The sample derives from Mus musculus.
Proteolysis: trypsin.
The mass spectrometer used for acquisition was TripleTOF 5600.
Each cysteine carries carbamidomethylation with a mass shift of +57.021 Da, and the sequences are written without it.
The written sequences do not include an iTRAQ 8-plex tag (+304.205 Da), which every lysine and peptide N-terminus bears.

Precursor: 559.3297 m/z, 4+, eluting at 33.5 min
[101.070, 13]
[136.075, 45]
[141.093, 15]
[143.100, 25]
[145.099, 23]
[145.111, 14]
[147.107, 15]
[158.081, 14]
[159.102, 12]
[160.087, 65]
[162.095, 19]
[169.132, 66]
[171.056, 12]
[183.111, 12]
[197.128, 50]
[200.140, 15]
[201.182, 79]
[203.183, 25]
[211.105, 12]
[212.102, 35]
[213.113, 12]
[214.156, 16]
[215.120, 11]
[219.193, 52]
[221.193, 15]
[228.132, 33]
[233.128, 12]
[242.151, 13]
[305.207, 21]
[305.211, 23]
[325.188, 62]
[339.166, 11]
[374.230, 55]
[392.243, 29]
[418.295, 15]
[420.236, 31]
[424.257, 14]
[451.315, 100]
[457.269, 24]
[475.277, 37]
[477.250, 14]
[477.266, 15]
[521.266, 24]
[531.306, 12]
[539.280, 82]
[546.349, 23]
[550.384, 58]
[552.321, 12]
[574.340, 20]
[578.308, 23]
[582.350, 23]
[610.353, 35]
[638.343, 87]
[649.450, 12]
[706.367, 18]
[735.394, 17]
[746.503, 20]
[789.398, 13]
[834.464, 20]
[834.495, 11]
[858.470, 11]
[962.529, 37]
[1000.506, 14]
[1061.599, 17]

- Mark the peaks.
  451.32	y1 +K
550.38	y2 +V
649.45	y3 +V
746.50	y4 +P
392.24	b1 +S
539.28	b2 +M(+15.99)
638.34	b3 +V
735.39	b4 +P
834.46	b5 +V
962.53	b6 +Q
1061.60	b7 +V
475.28	b2-CH4SO
521.27	b2-H2O
610.35	a3
325.19	int PVQ
101.07	Imm-Q
305.21	whole tag

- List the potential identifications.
  SM(+15.99)VPVQVQLDAPVVK
Confidence in the match: secure